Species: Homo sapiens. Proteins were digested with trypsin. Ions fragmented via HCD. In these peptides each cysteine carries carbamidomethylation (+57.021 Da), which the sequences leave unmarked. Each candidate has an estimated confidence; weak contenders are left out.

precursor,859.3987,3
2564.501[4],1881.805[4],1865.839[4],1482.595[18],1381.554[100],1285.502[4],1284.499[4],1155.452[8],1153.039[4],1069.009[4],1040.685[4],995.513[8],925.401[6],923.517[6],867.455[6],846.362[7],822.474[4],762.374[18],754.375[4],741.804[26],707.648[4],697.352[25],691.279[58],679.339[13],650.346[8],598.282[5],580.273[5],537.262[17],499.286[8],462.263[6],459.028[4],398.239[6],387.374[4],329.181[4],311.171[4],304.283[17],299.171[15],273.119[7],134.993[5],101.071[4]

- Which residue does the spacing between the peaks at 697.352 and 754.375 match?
  Taking the difference yields 57.023, in agreement with glycine (G), residue mass 57.021.

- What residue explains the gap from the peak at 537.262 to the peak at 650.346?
  The residue mass of leucine or isoleucine (L/I) is 113.084, which matches the gap of 113.084.

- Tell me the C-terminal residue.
  Arginine [R].

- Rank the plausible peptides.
  - ASNPVEVGIQVTPEDDDCLSTSSR	99%

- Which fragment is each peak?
  101.071 → imm. Q
273.119 → b3
299.171 → internal GIQ
311.171 → internal NPV
329.181 → internal QVT
398.239 → internal VGIQ
537.262 → y5
580.273 → b6-H2O
598.282 → b6
650.346 → y6
679.339 → b7-H2O
691.279 → y12(2+)
697.352 → b7
741.804 → y13(2+)
754.375 → b8
846.362 → y15-H2O(2+)
867.455 → b9
925.401 → y8
995.513 → b10
1155.452 → y10
1284.499 → y11
1285.502 → y11 13C
1381.554 → y12
1482.595 → y13

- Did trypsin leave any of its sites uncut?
  Zero missed sites.